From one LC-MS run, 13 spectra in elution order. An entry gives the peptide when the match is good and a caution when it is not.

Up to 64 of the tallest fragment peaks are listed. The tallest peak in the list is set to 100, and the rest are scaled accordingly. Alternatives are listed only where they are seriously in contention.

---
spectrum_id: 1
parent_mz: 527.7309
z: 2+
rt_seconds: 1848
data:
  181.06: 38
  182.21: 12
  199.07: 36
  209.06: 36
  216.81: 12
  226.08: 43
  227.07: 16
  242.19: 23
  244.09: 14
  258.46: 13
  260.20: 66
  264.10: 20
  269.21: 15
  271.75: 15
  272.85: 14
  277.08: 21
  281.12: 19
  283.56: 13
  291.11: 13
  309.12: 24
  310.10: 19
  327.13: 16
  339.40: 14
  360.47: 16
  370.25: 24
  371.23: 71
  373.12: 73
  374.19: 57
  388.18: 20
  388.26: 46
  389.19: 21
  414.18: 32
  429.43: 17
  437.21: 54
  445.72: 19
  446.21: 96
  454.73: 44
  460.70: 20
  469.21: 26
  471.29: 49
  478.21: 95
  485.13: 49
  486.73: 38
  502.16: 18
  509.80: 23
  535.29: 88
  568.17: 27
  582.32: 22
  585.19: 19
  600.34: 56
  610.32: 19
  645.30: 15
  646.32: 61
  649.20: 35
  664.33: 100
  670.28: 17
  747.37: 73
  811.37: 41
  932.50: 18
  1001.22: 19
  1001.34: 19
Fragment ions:
* 260.20 = y2 +LK
* 388.26 = y3 +Q
* 535.29 = y4 +M[+15.9949]
* 664.33 = y5 +E
* 811.37 = y6 +M[+15.9949]
* 244.09 = b2 +EN
* 242.19 = y2-18
* 370.25 = y3-18
* 371.23 = y3-17
* 471.29 = y4-64
* 600.34 = y5-64
* 646.32 = y5-18
* 747.37 = y6-64
* 226.08 = b2-18
* 227.07 = b2-17
* 327.13 = b3-64
* 373.12 = b3-18
* 502.16 = b4-18
* 649.20 = b5-18
* 389.19 = int. M[+15.9949]QL
Suggested sequence: ENM[+15.9949]EM[+15.9949]QLK
P(correct): 99%
Next best: nothing close

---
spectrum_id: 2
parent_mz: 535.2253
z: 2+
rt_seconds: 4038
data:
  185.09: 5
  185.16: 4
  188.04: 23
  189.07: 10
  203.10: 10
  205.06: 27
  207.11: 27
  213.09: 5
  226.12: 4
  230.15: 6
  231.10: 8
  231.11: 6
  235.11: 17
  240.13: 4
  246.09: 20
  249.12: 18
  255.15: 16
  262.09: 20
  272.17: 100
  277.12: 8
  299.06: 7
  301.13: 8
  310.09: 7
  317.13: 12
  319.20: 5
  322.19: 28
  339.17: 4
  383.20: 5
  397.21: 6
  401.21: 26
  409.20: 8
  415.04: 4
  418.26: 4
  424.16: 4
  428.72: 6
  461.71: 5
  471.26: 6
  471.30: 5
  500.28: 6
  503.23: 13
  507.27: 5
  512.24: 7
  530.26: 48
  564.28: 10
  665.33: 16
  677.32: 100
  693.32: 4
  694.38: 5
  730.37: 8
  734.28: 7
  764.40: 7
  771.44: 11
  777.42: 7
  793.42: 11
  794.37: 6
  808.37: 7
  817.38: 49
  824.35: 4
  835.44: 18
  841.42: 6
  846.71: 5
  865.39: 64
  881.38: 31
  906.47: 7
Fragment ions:
* 272.17 = y2 +PR
* 401.21 = y3 +E
* 530.26 = y4 +E
* 677.32 = y5 +F
* 339.17 = y5^2
* 808.37 = y6 +M
* 865.39 = y7 +G
* 205.06 = b2 +GM[+15.9949]
* 262.09 = b3 +G
* 255.15 = y2-17
* 383.20 = y3-18
* 512.24 = y4-18
* 734.28 = b7-64
* 503.23 = prec-64^2
* 189.07 = int. GM
* 249.12 = int. FE-28
* 277.12 = int. FE
Suggested sequence: GM[+15.9949]GMFEEPR
P(correct): 99%
Next best: nothing close

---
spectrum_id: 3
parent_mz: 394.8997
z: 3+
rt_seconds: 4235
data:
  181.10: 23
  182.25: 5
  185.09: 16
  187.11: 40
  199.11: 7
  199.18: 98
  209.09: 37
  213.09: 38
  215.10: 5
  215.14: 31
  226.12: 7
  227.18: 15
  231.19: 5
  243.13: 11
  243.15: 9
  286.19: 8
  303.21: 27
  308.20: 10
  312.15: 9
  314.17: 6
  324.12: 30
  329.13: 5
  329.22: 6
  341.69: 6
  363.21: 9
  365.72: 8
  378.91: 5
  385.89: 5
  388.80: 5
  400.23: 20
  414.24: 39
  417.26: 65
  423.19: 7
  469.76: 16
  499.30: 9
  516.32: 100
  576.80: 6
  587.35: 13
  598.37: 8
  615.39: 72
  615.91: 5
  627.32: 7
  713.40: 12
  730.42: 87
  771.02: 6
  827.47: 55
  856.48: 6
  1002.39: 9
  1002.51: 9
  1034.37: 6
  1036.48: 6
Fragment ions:
* 303.21 = y2 +KR
* 417.26 = y3 +N
* 516.32 = y4 +V
* 615.39 = y5 +V
* 308.20 = y5^2
* 730.42 = y6 +D
* 365.72 = y6^2
* 827.47 = y7 +P
* 414.24 = y7^2
* 227.18 = b2 +LI
* 286.19 = y2-17
* 400.23 = y3-17
* 499.30 = y4-17
* 598.37 = y5-17
* 713.40 = y6-17
* 469.76 = y8-18^2
* 199.18 = a2
* 185.09 = int. PD-28
* 187.11 = int. DV-28
* 213.09 = int. PD
* 215.10 = int. DV
* 215.14 = int. IE-28
* 243.13 = int. IE
* 243.15 = int. NK
* 312.15 = int. PDV
* 314.17 = int. DVV
Suggested sequence: LIEPDVVNKR
P(correct): 99%
Next best: nothing close

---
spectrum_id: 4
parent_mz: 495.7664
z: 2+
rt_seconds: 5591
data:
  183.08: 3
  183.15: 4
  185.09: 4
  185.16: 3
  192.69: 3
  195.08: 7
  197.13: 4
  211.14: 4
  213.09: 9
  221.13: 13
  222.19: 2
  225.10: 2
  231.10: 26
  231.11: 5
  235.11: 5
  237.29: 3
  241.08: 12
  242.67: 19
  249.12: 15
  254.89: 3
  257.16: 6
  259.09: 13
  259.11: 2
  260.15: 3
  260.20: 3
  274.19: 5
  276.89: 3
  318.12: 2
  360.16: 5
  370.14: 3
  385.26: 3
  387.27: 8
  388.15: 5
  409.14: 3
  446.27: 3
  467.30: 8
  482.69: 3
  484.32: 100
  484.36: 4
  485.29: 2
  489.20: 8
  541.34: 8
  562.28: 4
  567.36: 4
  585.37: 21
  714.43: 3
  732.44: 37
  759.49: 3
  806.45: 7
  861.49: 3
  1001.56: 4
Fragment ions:
* 274.19 = y2 +VR
* 387.27 = y3 +L
* 484.32 = y4 +P
* 242.67 = y4^2
* 585.37 = y5 +T
* 732.44 = y6 +F
* 861.49 = y7 +E
* 259.09 = b2 +EE
* 257.16 = y2-17
* 467.30 = y4-17
* 567.36 = y5-18
* 714.43 = y6-18
* 241.08 = b2-18
* 388.15 = b3-18
* 489.20 = b4-18
* 231.10 = a2
* 183.15 = int. PL-28
* 211.14 = int. PL
* 221.13 = int. FT-28
* 231.11 = int. FT-18
* 249.12 = int. FT
Suggested sequence: EEFTPLVR
P(correct): 99%
Next best: nothing close

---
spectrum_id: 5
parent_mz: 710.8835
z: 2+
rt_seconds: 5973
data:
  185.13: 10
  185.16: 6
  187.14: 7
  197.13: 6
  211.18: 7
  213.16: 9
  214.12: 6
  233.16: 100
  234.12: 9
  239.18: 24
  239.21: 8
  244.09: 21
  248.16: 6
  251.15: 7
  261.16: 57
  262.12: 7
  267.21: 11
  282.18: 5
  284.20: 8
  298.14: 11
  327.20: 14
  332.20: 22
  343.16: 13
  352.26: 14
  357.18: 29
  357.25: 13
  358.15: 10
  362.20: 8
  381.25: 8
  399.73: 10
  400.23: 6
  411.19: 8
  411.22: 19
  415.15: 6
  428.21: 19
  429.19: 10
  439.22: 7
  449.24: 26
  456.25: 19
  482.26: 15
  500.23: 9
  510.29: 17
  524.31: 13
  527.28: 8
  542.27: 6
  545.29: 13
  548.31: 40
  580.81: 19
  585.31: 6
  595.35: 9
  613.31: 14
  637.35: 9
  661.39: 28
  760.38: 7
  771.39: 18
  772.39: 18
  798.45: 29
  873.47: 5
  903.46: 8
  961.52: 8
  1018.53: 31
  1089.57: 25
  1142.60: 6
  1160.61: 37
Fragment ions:
* 248.16 = y2 +TK
* 362.20 = y4 +GG
* 449.24 = y5 +S
* 548.31 = y6 +V
* 661.39 = y7 +I
* 798.45 = y8 +H
* 399.73 = y8^2
* 961.52 = y9 +Y
* 1018.53 = y10 +G
* 1089.57 = y11 +A
* 545.29 = y11^2
* 1160.61 = y12 +A
* 580.81 = y12^2
* 637.35 = y13^2 +L
* 261.16 = b2 +FL
* 332.20 = b3 +A
* 760.38 = b7
* 873.47 = b8 +I
* 1142.60 = y12-18
* 233.16 = a2
* 185.13 = int. LA
* 185.16 = int. IV-28
* 213.16 = int. IV
* 251.15 = int. HI
* 358.15 = int. GYH
* 429.19 = int. AGYH
Suggested sequence: FLAAGYHIVSGGTK
P(correct): 99%
Next best: nothing close

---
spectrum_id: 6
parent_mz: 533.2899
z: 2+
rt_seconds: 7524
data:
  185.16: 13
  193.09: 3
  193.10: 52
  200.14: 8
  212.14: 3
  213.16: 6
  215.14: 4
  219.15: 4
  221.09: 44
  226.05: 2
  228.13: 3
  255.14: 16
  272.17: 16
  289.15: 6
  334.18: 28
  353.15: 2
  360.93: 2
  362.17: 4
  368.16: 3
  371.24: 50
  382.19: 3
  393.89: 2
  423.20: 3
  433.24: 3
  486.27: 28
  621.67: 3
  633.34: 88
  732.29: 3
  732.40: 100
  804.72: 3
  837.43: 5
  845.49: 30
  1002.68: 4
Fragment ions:
* 272.17 = y2 +PR
* 371.24 = y3 +V
* 486.27 = y4 +D
* 633.34 = y5 +F
* 732.40 = y6 +V
* 845.49 = y7 +I
* 221.09 = b2 +GY
* 334.18 = b3 +I
* 433.24 = b4 +V
* 255.14 = y2-17
* 193.10 = a2
* 185.16 = int. IV-28
* 213.16 = int. IV
* 362.17 = int. VFD
Suggested sequence: GYIVFDVPR
P(correct): 99%
Next best: nothing close

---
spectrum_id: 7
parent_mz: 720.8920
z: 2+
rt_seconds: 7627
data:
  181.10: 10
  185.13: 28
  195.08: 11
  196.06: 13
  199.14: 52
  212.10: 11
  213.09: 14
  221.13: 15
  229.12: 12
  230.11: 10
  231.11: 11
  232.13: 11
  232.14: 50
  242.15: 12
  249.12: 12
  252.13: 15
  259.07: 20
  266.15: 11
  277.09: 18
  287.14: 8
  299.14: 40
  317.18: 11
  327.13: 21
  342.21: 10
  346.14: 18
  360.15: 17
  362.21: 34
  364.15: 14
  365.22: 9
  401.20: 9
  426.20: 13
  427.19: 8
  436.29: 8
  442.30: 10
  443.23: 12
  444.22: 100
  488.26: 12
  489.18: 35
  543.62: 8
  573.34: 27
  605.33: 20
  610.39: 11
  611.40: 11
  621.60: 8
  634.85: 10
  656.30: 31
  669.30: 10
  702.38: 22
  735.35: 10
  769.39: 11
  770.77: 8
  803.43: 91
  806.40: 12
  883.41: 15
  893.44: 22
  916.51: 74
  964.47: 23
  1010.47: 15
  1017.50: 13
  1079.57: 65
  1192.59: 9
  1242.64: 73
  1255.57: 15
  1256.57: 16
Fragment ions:
* 573.34 = y5
* 702.38 = y6 +E
* 803.43 = y7 +T
* 916.51 = y8 +L
* 1079.57 = y9 +Y
* 1242.64 = y10 +Y
* 199.14 = b2 +VV
* 362.21 = b3 +Y
* 287.14 = y2-17
* 401.20 = int. LTEG
* 426.20 = int. VYY
Suggested sequence: VVYYLTEGLVER
P(correct): 99%
Next best: nothing close

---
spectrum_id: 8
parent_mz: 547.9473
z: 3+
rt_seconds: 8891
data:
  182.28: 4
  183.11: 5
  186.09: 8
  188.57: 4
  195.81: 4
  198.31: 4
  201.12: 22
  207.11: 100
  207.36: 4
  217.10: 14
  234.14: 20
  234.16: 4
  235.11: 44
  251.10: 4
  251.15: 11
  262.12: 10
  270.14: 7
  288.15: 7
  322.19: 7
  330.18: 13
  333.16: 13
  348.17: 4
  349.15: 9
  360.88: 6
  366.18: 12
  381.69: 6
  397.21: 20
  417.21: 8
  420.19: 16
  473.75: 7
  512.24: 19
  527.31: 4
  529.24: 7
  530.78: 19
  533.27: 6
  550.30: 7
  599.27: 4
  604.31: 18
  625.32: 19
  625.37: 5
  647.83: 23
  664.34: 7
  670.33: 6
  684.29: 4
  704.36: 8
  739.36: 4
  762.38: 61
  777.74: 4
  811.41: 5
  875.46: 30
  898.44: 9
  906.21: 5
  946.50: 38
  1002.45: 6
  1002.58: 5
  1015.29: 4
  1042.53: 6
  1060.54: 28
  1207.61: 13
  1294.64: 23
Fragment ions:
* 234.14 = y2 +SK
* 397.21 = y3 +Y
* 512.24 = y4 +D
* 625.32 = y5 +L
* 762.38 = y6 +H
* 381.69 = y6^2
* 875.46 = y7 +I
* 946.50 = y8 +A
* 473.75 = y8^2
* 1060.54 = y9 +N
* 530.78 = y9^2
* 1207.61 = y10 +F
* 604.31 = y10^2
* 1294.64 = y11 +S
* 647.83 = y11^2
* 704.36 = y12^2 +L
* 235.11 = b2 +FS
* 1042.53 = y9-18
* 217.10 = b2-18
* 330.18 = b3-18
* 417.21 = b4-18
* 739.36 = b13-18^2
* 207.11 = a2
* 183.11 = int. SL-18
* 186.09 = int. NA
* 201.12 = int. SL
* 251.10 = int. YS
* 251.15 = int. IH
* 262.12 = int. FN
* 270.14 = int. SLS-18
* 288.15 = int. SLS
* 322.19 = int. AIH
* 333.16 = int. FNA
* 349.15 = int. SFN
* 366.18 = int. HLD
* 420.19 = int. SFNA
* 529.24 = int. HLDY
Suggested sequence: FSLSFNAIHLDYSK
P(correct): 99%
Next best: nothing close

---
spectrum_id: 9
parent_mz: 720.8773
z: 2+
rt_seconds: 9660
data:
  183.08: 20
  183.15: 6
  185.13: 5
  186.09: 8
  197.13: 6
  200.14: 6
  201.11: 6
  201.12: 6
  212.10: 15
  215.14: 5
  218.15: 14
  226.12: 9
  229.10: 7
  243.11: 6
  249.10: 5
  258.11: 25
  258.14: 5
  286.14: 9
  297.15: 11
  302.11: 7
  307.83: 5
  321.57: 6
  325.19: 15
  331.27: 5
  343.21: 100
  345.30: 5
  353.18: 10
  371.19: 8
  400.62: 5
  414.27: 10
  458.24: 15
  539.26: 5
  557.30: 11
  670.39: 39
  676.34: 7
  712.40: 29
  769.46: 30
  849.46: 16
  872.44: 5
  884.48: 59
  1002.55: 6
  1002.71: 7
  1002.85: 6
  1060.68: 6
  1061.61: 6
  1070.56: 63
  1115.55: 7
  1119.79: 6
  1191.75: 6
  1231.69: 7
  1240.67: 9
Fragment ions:
* 343.21 = y3 +PAR
* 458.24 = y4 +D
* 557.30 = y5 +V
* 670.39 = y6 +L
* 769.46 = y7 +V
* 884.48 = y8 +D
* 1070.56 = y9 +W
* 1240.67 = y11 +GL
* 258.11 = b3 +EAG
* 371.19 = b4 +L
* 183.08 = b2-18
* 353.18 = b4-18
* 539.26 = b5-18
* 302.11 = int. WD
Suggested sequence: EAGLWDVLVDPAR
P(correct): 99%
Next best: nothing close

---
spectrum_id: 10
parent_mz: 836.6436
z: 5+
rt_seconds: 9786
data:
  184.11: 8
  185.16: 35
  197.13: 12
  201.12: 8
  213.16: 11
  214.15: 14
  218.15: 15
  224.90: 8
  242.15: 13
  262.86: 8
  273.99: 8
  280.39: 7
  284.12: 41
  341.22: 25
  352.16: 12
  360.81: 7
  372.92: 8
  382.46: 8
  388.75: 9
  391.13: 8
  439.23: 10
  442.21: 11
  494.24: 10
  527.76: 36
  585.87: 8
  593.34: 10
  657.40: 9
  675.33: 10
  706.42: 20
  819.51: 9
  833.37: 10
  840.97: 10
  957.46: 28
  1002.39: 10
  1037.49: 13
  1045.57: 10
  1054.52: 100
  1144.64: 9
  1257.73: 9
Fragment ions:
* 218.15 = y2 +AK
* 675.33 = y6
* 957.46 = y9 +PAN
* 1054.52 = y10 +P
* 527.76 = y10^2
* 213.16 = b2 +VL
* 341.22 = b3 +Q
* 201.12 = y2-17
* 1037.49 = y10-17
* 185.16 = a2
* 214.15 = int. LQ-28
* 242.15 = int. LQ
* 284.12 = int. PAD
* 352.16 = int. DHV
* 439.23 = int. PNNL
* 494.24 = int. PPANN
Suggested sequence: VLQISDSNKVAMPADWPNNLLIKDHVIIPPANNVEDAK
P(correct): 60%
Next best: nothing close

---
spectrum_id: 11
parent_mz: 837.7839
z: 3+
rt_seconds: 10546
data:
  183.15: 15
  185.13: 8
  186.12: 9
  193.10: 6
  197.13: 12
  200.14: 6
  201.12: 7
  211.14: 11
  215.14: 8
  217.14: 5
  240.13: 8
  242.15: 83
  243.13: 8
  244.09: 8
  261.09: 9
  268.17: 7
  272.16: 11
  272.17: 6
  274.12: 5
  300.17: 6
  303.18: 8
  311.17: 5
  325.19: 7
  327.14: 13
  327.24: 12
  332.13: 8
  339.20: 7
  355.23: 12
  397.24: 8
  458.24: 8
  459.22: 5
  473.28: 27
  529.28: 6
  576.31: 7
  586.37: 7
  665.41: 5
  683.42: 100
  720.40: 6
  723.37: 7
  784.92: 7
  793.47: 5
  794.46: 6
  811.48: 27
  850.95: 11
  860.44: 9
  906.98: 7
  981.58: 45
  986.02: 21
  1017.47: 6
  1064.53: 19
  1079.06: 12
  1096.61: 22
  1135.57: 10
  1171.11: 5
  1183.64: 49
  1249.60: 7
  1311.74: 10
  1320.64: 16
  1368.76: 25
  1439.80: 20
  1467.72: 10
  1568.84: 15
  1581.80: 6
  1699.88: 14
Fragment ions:
* 303.18 = y3 +GAR
* 473.28 = y5 +GL
* 586.37 = y6 +I
* 683.42 = y7 +P
* 811.48 = y8 +Q
* 981.58 = y10 +GI
* 1096.61 = y11 +D
* 1183.64 = y12 +S
* 1311.74 = y13 +K
* 1368.76 = y14 +G
* 1439.80 = y15 +A
* 720.40 = y15^2
* 1568.84 = y16 +E
* 784.92 = y16^2
* 1699.88 = y17 +M
* 906.98 = y18^2 +L
* 986.02 = y20^2 +SA
* 1079.06 = y21^2 +W
* 1171.11 = y23^2 +AL
* 242.15 = b3 +AVA
* 355.23 = b4 +L
* 850.95 = b17^2
* 794.46 = b8-18
* 327.24 = a4
* 183.15 = int. PI-28
* 185.13 = int. AL
* 186.12 = int. GK
* 211.14 = int. PI
* 261.09 = int. ME
* 268.17 = int. PIG
* 272.16 = int. SAL
* 272.17 = int. LW-28
* 274.12 = int. WS
* 300.17 = int. LW
* 332.13 = int. MEA
* 339.20 = int. IQP
* 458.24 = int. ALWS
Suggested sequence: AVALWSALMEAGKSDGIQPIGLGAR
P(correct): 99%
Next best: nothing close

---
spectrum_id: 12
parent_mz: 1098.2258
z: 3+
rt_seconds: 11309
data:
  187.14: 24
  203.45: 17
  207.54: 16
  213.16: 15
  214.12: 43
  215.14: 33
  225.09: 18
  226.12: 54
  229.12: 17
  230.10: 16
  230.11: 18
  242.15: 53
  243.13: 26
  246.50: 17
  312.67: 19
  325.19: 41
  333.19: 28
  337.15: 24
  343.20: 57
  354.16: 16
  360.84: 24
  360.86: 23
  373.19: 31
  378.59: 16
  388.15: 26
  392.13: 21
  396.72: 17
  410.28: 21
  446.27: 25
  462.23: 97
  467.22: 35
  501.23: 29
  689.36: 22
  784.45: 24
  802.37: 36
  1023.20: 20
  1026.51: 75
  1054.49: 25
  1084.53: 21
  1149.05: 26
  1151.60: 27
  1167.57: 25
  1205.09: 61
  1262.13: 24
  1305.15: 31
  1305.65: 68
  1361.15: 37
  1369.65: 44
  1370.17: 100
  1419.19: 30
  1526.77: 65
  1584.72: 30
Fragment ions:
* 462.23 = y4
* 802.37 = y7 +PQD
* 1026.51 = y17^2
* 1205.09 = y20^2 +IED
* 1305.15 = y22^2 +SI
* 1419.19 = y24^2 +VE
* 242.15 = b2 +LQ
* 343.20 = b3 +T
* 1361.15 = y23-17^2
* 325.19 = b3-18
* 1305.65 = y22^2 M+1
Suggested sequence: LQTLVESIIEDYLGINYRQEIPQDTADR
P(correct): 90%
Next best: nothing close

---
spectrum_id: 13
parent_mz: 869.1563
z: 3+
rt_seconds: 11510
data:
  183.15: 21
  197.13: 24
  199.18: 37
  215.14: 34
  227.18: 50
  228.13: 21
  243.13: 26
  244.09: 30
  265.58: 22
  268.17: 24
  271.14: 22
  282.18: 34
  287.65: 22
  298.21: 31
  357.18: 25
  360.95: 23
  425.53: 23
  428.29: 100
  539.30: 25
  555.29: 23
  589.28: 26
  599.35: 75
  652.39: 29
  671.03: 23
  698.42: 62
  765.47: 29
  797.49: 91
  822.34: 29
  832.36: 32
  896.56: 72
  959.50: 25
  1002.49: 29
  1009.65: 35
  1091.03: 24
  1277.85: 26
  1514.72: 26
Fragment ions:
* 428.29 = y4
* 599.35 = y6 +GN
* 698.42 = y7 +V
* 797.49 = y8 +V
* 896.56 = y9 +V
* 1009.65 = y10 +I
* 227.18 = b2 +LL
* 298.21 = b3 +A
* 652.39 = b6 +PAW
* 765.47 = b7 +I
* 199.18 = a2
* 215.14 = int. EI-28
* 243.13 = int. EI
* 244.09 = int. NE
* 271.14 = int. VGN
* 282.18 = int. LAP
* 357.18 = int. NEI
* 555.29 = int. PAWIS
Suggested sequence: LLAPAWISPFAWNEIVVVGNPALK
P(correct): 90%
Next best: nothing close

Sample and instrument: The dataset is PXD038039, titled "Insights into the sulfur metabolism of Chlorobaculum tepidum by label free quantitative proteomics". Sample from Chlorobaculum tepidum TLS. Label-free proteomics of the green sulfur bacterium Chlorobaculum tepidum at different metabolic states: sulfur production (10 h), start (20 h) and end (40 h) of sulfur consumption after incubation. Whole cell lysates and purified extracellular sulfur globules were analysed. Sample conditions: material: whole cell lysate; time: 40 hours post incubation. Digestion enzyme: trypsin. Peptide fragmentation: HCD.